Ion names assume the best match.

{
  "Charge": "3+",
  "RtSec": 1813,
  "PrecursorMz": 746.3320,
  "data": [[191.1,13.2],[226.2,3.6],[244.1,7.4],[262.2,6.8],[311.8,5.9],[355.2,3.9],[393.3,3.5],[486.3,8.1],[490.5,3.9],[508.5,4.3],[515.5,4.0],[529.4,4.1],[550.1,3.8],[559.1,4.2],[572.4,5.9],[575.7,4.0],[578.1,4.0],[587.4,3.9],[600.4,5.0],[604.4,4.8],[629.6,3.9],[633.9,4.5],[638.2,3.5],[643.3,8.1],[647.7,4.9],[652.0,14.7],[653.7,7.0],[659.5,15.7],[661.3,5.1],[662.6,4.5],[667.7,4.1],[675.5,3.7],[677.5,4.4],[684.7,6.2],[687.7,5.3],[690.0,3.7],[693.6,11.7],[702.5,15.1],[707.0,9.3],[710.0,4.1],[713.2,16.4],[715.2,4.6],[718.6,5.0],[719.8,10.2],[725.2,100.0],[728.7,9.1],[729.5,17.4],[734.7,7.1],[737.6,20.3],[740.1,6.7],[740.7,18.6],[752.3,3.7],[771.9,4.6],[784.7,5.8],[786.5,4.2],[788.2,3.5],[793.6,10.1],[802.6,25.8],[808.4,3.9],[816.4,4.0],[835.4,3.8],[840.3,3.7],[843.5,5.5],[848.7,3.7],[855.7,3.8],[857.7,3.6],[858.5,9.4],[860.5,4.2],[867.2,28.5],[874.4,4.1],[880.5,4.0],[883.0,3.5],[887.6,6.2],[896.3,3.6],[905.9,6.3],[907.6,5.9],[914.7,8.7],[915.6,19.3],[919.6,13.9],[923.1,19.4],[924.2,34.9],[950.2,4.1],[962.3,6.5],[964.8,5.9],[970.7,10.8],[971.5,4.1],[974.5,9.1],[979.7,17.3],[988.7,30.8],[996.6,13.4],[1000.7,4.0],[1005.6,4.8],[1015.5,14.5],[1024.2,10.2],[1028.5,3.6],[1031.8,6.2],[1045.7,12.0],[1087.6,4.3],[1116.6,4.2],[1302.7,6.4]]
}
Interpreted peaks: 191.1 [y2], 262.2 [y3], 529.4 [b5], 587.4 [b12++], 600.4 [b6], 652.0 [b13++], 659.5 [b19+++], 693.6 [b14-H2O++], 702.5 [b14++], 729.5 [b7 or b15-NH3++], 740.7 [p-H2O+++], 793.6 [b16-H2O++], 802.6 [b16++], 843.5 [b8], 867.2 [b17++], 914.7 [b9 or b18-H2O++], 924.2 [b18++], 979.7 [b19-H2O++], 988.7 [b19++], 1015.5 [b10], 1024.2 [b20++], 1116.6 [b11], 1302.7 [b13]
Best candidate: KASKNAENATTGETAEENEAGD
Est. probability: 99%
Chemical formula: C87H141N27O42 | Monoisotopic mass: 2235.9727 Da | Intensity explained: 36% | Bond coverage: 13 of 21 | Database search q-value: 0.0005 | Protein match: Proliferation-associated protein 2G4 (PA2G4, A0A6J0STW9) | Protein positions: 373-394

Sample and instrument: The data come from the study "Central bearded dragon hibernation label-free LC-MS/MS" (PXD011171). Species: Pogona vitticeps. The protein sample was treated with trypsin for digestion. Spectra from Orbitrap Fusion Lumos. Expect fragment mass errors of up to 0.5 m/z.